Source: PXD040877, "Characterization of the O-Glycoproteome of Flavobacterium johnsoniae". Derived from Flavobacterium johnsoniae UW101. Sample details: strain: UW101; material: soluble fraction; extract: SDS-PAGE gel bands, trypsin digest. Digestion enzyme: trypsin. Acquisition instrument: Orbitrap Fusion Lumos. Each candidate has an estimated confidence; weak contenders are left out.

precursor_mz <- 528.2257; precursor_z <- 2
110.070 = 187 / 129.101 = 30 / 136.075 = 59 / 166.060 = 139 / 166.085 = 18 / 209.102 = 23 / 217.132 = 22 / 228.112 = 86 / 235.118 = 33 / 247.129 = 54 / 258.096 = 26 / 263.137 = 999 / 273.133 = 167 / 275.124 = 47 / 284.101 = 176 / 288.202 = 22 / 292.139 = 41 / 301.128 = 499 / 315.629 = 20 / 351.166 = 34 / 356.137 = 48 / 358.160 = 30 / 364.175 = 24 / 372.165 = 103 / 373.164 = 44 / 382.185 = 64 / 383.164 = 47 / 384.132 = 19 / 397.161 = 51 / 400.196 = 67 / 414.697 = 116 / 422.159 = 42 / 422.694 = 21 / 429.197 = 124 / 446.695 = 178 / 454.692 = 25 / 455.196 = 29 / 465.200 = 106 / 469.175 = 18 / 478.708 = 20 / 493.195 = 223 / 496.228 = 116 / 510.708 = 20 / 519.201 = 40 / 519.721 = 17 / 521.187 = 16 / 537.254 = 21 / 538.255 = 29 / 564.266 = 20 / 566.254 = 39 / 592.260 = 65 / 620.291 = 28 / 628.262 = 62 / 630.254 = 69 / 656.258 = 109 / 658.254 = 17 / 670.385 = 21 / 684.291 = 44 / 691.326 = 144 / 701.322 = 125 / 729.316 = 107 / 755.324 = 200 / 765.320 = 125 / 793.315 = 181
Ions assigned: immonium H = 110.07 | immonium Y = 136.08 | y1+ = 166.09 | int. HA = 209.10 | int. HP = 235.12 | int. HH-CO = 247.13 | y2+ = 263.14 | a2+ = 273.13 | int. HH = 275.12 | b2+ = 301.13 | int. HAM(ox) = 356.14 | b3+ = 372.17 | y3-H2O+ = 382.19 | b6++ = 397.16 | y3+ = 400.20 | y7-CH4SO++ = 414.70 | int. M(ox)HH = 422.16 | y7++ = 446.70 | int. HAM(ox)H = 493.20 | precursor-CH4SO++ = 496.23 | b4+ = 519.20 | y4+ = 537.25 | b5-CH4SO+ = 592.26 | y5-CH4SO+ = 620.29 | a5+ = 628.26 | b5+ = 656.26 | y5+ = 684.29 | y6-CH4SO+ = 691.33 | b6-CH4SO+ = 729.32 | y6+ = 755.32 | a6+ = 765.32 | b6+ = 793.32
Leading candidate: YHAM(ox)HHPF [99%]
Calculated monoisotopic mass: 1054.4443 Da; Bond coverage: 7 of 7; Termini: one end was not made by the enzyme